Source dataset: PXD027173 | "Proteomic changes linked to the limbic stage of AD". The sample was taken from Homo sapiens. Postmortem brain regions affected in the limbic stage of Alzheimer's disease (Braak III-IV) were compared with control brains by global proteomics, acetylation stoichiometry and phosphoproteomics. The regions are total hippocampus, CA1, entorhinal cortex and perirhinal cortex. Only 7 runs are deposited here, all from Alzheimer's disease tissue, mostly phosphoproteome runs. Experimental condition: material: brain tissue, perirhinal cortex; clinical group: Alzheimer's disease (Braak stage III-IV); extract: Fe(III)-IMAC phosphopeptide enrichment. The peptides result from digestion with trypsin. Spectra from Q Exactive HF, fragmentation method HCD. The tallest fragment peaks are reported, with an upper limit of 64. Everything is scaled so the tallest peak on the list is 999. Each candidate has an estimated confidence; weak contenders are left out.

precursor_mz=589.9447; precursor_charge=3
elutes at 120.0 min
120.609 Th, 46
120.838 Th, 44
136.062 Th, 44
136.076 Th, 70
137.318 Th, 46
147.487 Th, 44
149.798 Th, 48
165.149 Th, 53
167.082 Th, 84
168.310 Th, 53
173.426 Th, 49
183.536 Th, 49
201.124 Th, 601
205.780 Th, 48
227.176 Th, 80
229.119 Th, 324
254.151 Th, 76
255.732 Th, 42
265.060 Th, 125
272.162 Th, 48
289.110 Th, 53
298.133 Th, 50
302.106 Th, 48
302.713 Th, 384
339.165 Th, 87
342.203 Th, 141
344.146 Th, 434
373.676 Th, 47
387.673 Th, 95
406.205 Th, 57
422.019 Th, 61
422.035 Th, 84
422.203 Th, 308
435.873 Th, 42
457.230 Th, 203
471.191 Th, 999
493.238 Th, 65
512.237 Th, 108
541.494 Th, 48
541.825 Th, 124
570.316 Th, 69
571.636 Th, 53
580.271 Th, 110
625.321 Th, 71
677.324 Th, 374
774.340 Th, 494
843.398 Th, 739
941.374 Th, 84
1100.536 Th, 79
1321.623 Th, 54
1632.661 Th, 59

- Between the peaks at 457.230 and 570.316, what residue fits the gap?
  They sit 113.086 apart, and that matches leucine or isoleucine (L/I) (residue mass 113.084).

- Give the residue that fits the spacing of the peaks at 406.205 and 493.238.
  Observed 87.033, residue mass 87.032, matched to serine (S).

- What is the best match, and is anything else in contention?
  DLDLLASVPS(ph)PSSSGSR
ID confidence: 99%

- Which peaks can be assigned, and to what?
  * 201.12 = a2
* 227.18 = internal LL
* 229.12 = b2
* 254.15 = internal LAS-H2O
* 265.06 = internal PS(ph)
* 272.16 = internal LAS
* 339.17 = y7++
* 342.20 = internal LDL
* 344.15 = b3
* 373.68 = y8-H3PO4++
* 406.21 = y4
* 422.20 = y9-H3PO4++
* 457.23 = b4
* 471.19 = y9++
* 493.24 = y5
* 570.32 = b5
* 580.27 = y6
* 677.32 = y7
* 843.40 = y9-H3PO4
* 941.37 = y9
* 1100.54 = y12-H3PO4